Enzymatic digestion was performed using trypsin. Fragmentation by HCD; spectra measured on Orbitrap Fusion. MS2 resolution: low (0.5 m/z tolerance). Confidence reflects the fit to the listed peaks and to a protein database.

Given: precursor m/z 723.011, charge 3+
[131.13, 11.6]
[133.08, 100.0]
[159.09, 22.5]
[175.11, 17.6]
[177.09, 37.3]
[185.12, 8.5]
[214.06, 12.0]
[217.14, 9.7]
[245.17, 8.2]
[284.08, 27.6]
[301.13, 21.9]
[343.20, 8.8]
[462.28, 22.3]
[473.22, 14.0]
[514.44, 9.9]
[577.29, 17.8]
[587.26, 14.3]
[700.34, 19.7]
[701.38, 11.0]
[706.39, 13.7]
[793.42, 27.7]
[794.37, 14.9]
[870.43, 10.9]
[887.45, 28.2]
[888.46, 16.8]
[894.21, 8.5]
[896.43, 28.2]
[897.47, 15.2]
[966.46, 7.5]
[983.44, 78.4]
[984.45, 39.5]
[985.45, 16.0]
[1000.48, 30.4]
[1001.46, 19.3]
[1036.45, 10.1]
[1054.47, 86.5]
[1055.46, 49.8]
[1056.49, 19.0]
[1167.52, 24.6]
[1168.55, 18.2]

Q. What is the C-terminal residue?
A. Arginine, written R.

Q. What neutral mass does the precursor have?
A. 2166.011 Da, i.e. (m/z − 1.00728) × 3.

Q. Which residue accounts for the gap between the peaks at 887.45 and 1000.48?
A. The observed gap, 113.03, agrees with the residue mass of leucine or isoleucine (L/I), 113.08.

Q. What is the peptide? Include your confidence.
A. WNPFIDNIIASCSEDTSVR
Assignment confidence: near certain, 99%

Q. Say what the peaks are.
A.
- imm(W), 159.09
- y1+, 175.11
- b2-NH3+, 284.08
- b2+, 301.13
- y3-H2O+, 343.20
- y4+, 462.28
- y5+, 577.29
- y6+, 706.39
- y7+, 793.42
- y7+ isotope, 794.37
- b7-NH3+, 870.43
- b7+, 887.45
- b7+ isotope, 888.46
- y8+, 896.43
- y8+ isotope, 897.47
- y9-NH3+, 966.46
- y9+, 983.44
- y9+ isotope, 984.45
- b8+, 1000.48
- b8+ isotope, 1001.46
- y10-H2O+, 1036.45
- y10+, 1054.47
- y10+ isotope, 1055.46
- y11+, 1167.52
- y11+ isotope, 1168.55

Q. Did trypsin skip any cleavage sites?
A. Count: 0.

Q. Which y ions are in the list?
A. y1, y4, y5, y6, y7, y8, y9, y10 and y11.

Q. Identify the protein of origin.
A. Coronin-2B (Coro2b, Q8BH44), residues 95 to 113.

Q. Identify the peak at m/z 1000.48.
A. The peak at m/z 1000.48 comes from b8+, that is, the first 8 residues (WNPFIDNI), charge 1+.